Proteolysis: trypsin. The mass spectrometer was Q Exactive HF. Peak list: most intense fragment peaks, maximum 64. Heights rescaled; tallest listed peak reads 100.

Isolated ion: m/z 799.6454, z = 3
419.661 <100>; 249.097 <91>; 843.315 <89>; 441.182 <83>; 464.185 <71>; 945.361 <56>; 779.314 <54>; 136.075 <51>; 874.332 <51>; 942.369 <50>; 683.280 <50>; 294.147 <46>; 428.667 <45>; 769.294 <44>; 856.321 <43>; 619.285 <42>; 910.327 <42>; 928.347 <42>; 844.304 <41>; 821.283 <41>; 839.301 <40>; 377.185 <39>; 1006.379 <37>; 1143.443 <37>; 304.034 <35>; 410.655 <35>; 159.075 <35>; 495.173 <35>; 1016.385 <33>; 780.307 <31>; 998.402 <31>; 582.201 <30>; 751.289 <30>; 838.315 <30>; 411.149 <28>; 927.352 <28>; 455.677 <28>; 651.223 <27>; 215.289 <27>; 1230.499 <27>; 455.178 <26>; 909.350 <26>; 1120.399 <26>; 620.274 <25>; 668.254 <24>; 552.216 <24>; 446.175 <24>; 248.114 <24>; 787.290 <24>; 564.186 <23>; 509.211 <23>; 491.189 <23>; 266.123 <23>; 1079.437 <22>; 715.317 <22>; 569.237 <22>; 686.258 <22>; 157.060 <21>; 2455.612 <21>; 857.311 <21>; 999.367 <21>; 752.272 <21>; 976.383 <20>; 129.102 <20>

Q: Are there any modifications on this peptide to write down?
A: Yes, it has carbamidomethylation on C16, oxidation on M19 and oxidation on M20.

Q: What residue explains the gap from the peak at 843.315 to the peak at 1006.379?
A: Taking the difference yields 163.064, in agreement with tyrosine (Y), residue mass 163.063.

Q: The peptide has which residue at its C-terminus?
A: Lysine [K].

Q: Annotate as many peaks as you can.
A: 294.147 [y2 +M(ox)K], 441.182 [y3 +M(ox)], 569.237 [y4 +Q], 683.280 [y5 +N], 843.315 [y6 +C(cam)], 1006.379 [y7 +Y], 266.123 [b2 +QH], 686.258 [b6], 787.290 [b7 +T], 874.332 [b8 +S], 945.361 [b9 +A], 552.216 [b11^2 +AS], 129.102 [y1-18], 377.185 [y3-64], 619.285 [y5-64], 779.314 [y6-64], 1143.443 [y9-64], 248.114 [b2-18], 249.097 [b2-17], 495.173 [b4-17], 582.201 [b5-17], 668.254 [b6-18], 769.294 [b7-18], 856.321 [b8-18], 857.311 [b8-17], 428.667 [b8-18^2], 927.352 [b9-18], 928.347 [b9-17], 464.185 [b9-18^2], 998.402 [b10-18], 999.367 [b10-17], 159.075 [internal-SA], 136.075 [Imm-Y]

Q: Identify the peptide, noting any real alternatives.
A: QHMDSSTSAASSSNYC(cam)NQM(ox)M(ox)K (prob. 99%)

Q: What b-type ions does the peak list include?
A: b2, b6, b7, b8, b9 and b11.

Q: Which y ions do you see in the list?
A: y2, y3, y4, y5, y6 and y7.

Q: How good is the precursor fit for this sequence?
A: Against the calculated m/z of 799.6452, the error is +0.3 ppm.